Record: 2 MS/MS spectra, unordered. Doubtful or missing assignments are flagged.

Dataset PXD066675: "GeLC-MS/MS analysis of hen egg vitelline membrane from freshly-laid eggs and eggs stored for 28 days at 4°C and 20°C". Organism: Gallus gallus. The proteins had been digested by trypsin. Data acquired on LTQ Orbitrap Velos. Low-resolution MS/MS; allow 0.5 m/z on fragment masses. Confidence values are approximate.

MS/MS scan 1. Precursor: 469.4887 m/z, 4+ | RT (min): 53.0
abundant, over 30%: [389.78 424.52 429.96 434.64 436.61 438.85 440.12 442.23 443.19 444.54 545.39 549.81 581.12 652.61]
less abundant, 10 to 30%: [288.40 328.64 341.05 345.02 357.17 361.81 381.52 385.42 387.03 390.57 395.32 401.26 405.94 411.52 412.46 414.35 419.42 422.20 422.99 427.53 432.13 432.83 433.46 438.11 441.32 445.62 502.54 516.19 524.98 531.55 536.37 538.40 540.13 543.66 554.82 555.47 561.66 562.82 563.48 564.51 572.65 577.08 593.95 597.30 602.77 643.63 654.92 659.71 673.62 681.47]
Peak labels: 549.81 is y15^3, 652.61 is b12^2
Putative peptide: VEPSQFGRDDTALNGIR
Probability: 0.80

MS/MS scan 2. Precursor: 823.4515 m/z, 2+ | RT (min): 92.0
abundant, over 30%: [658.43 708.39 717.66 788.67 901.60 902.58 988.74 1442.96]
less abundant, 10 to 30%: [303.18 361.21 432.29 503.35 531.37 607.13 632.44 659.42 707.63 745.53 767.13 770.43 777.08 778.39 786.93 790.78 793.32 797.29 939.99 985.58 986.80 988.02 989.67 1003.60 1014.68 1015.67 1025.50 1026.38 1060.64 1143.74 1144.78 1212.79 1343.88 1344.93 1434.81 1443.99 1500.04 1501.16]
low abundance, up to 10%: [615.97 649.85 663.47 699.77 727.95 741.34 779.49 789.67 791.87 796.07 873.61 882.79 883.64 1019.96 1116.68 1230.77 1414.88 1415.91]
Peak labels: 303.18 is y3 +VGK, 503.35 is y5 +SL, 632.44 is y6 +E, 745.53 is y7 +I, 988.74 is y10 +GSV, 767.13 is y14^2, 658.43 is b5, 901.60 is b8 +GSV, 1014.68 is b9 +I, 1143.74 is b10 +E, 1230.77 is b11 +S, 615.97 is b11^2, 1343.88 is b12 +L, 1442.96 is b13 +V, 1500.04 is b14 +G, 883.64 is b8-18, 1212.79 is b11-18, 741.34 is b14-18^2, 873.61 is a8, 1414.88 is a13, 659.42 is b5+i, 989.67 is y10+i, 1015.67 is b9+i, 1144.78 is b10+i, 1344.93 is b12+i, 1443.99 is b13+i, 1501.16 is b14+i
Putative peptide: LRC(cam)LDGSVIESLVGK
Probability: 0.99